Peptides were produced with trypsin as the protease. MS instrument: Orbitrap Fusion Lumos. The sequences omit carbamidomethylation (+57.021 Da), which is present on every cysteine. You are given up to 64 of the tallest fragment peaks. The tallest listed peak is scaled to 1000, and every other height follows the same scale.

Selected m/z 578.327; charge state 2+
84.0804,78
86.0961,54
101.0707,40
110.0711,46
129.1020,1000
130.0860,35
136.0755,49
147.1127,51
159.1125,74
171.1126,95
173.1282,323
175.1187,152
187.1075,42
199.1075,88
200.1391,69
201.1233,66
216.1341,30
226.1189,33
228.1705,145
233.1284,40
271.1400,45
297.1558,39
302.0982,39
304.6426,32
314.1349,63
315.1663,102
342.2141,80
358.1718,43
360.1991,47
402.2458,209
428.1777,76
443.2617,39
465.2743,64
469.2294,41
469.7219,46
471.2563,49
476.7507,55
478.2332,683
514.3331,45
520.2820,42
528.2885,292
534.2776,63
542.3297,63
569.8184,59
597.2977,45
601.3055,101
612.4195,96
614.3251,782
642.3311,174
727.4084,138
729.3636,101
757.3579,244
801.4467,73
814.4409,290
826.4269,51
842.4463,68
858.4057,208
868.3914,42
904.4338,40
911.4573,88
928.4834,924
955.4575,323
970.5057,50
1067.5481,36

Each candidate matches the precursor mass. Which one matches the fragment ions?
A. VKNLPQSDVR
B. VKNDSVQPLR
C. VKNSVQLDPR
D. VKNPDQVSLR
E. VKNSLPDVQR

Select E (VKNSLPDVQR). In terms of matched b and y ions, the counts are 5 for A, 5 for B, 6 for C, 5 for D and 9 for E.

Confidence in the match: very high
Identified fragments: y(1) at 175.1187, y(3) at 402.2458, y(5) at 614.3251, y(6) at 727.4084, y(7) at 814.4409, y(8) at 928.4834, b(2) at 228.1705, b(3) at 342.2141, b(5) at 542.3297, y(5)-17 at 597.2977, y(8)-17 at 911.4573, y(9)-17^2 at 520.2820, a(5) at 514.3331, precursor-17^2 at 569.8184, internal KNSL at 443.2617, Imm-K-17 at 84.0804, Imm-L/I at 86.0961, Imm-Q at 101.0707
Looks chimeric with: SVQIQGSNPAR (2+), giving b(2) at 187.1075, b(3) at 315.1663, y(6) at 601.3055, y(7) at 729.3636, y(8) at 842.4463, y(9) at 970.5057